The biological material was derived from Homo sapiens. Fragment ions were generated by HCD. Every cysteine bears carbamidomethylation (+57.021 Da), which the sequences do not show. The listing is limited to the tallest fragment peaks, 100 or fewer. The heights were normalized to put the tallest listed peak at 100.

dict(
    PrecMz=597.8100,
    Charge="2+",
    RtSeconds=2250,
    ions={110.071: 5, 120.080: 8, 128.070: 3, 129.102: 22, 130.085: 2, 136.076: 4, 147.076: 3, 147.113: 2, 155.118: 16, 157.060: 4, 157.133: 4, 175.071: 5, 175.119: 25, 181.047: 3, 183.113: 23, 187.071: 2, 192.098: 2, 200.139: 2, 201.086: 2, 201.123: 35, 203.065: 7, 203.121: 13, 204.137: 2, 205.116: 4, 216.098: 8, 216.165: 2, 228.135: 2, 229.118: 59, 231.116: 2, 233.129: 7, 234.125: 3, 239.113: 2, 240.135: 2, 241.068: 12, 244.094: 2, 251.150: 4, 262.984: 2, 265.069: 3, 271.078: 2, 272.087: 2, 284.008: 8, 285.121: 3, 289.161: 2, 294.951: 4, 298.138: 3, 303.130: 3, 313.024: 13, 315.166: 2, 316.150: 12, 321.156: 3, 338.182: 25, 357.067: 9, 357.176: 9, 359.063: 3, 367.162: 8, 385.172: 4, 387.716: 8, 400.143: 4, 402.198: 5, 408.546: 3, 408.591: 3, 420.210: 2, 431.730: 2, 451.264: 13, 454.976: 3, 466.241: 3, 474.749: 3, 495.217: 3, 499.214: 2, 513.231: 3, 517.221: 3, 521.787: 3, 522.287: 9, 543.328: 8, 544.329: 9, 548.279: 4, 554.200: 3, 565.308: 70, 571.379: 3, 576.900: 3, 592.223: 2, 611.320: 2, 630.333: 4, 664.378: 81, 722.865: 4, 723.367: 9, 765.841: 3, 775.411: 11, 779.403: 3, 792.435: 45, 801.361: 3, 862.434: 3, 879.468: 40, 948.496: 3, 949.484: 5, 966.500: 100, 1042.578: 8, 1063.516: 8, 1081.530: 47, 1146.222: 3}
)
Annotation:
  136.08 immonium Y
  147.08 internal-SS-CO
  157.06 internal-SS-H2O
  175.07 internal-SS
  175.12 y_1
  200.14 internal-QV-CO
  201.12 a_2
  203.07 internal-DS
  216.10 internal-SQ
  228.14 internal-QV
  229.12 b_2
  285.12 internal-SSQ-H2O
  298.14 b_3-H2O
  303.13 internal-SSQ
  315.17 internal-SQV
  316.15 b_3
  321.16 y_2-NH3
  338.18 y_2
  385.17 b_4-H2O
  402.20 internal-SSQV
  451.26 y_3
  474.75 y_8-H2O²⁺
  513.23 b_5-H2O
  548.28 y_4-NH3
  565.31 y_4
  664.38 y_5
  775.41 y_6-NH3
  792.44 y_6
  862.43 y_7-NH3
  879.47 y_7
  948.50 y_8-H2O
  966.50 y_8
  1063.52 y_9-H2O
  1081.53 y_9
Proposed peptide: LDSSQVNLYR (near certain, 99%)
PTMs: none
Precursor error: +1.2 ppm
Cleavages seen: 9 of 9
Taxon: Homo sapiens
Precursor neutral mass: 1193.605 Da
Order taken from the database: none